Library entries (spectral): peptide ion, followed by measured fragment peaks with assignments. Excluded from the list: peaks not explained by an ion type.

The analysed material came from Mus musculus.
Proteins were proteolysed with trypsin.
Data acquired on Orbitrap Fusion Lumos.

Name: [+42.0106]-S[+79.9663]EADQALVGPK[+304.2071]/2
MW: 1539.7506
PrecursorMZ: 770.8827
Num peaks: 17
241.081 23 b2-H3PO4
244.092 6 internal-DQ
305.214 23 whole tag
312.119 22 b3-H3PO4
315.129 8 internal-ADQ
427.145 31 b4-H3PO4
444.172 13 internal-EADQ
451.320 41 y1
548.373 51 y2
555.204 58 b5-H3PO4
605.394 91 y3
626.241 100 b6-H3PO4
704.462 30 y4
724.217 5 b6
739.327 5 b7-H3PO4
817.544 8 y5
888.582 3 y6
How sure: high, 99%

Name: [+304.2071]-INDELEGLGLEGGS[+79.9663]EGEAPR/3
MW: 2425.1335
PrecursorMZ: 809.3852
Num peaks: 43
143.117 11 internal-GL-CO
171.112 8 internal-GL
175.118 9 y1
187.071 4 internal-EG
215.138 3 internal-EL-CO
228.134 3 internal-GLG
243.133 7 internal-EL
245.076 3 internal-DE
255.145 8 y2-NH3
272.171 24 y2
300.155 4 internal-LEG
305.214 5 whole tag
343.208 21 y3
390.303 4 a1
418.298 17 b1
529.272 19 y5
532.340 10 b2
647.367 34 b3
658.315 7 y6
727.335 5 y7-H3PO4
748.415 7 a4
759.384 3 b4-NH3
776.409 100 b4
784.357 14 y8-H3PO4
841.378 70 y9-H3PO4
861.497 5 a5
871.482 4 b5-H2O
889.493 44 b5
939.354 9 y9
970.420 39 y10-H3PO4
1000.522 5 b6-H2O
1018.535 31 b6
1050.385 4 y10-H2O
1057.544 7 b7-H2O
1075.556 65 b7
1083.504 12 y11-H3PO4
1140.525 46 y12-H3PO4
1160.644 4 a8
1188.640 9 b8
1238.502 5 y12
1245.661 18 b9
1310.629 10 y14-H3PO4
1439.669 3 y15-H3PO4
How sure: high, 99%

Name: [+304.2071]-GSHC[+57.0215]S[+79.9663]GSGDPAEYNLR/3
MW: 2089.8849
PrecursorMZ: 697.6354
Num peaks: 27
110.071 11 immonium H
175.119 9 y1
298.139 5 internal-PAE
362.236 5 b1
402.246 2 y3
421.273 4 a2
431.257 3 b2-H2O
449.268 22 b2
558.331 32 a3
565.309 12 y4
568.316 5 b3-H2O
586.326 31 b3
694.351 8 y5
718.362 8 a4
746.357 5 b4
765.388 9 y6
815.378 5 b5-H3PO4
845.416 4 y7-NH3
862.440 100 y7
872.399 4 b6-H3PO4
977.465 3 y8
1034.487 8 y9
1121.519 4 y10
1131.480 7 b9-H3PO4
1178.541 7 y11
1229.456 5 b9
1247.562 8 y12-H3PO4
How sure: high, 98%

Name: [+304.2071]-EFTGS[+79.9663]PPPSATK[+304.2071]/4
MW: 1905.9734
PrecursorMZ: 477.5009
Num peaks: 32
120.081 46 immonium F
157.097 4 internal-PS-CO
167.081 19 internal-PS-H2O
167.118 3 internal-PP-CO
185.092 4 internal-PS
195.113 5 internal-PP
264.134 20 internal-PPS-H2O
282.145 7 internal-PPS
305.214 29 whole tag
353.182 3 internal-PPSA
404.250 3 y5++
406.261 18 a1
434.256 100 b1
451.320 84 y1
552.367 27 y2
553.330 16 a2
563.314 3 b2-H2O
581.325 52 b2
605.393 7 y3-H2O
623.404 7 y3
654.377 5 a3
664.362 16 b3-H2O
682.372 23 b3
692.425 12 y4-H2O
710.436 6 y4
739.393 3 b4
789.478 20 y5-H2O
807.488 8 y5
808.414 20 b5-H3PO4
886.531 21 y6-H2O
904.541 13 y6
905.468 12 b6-H3PO4
How sure: high, 99%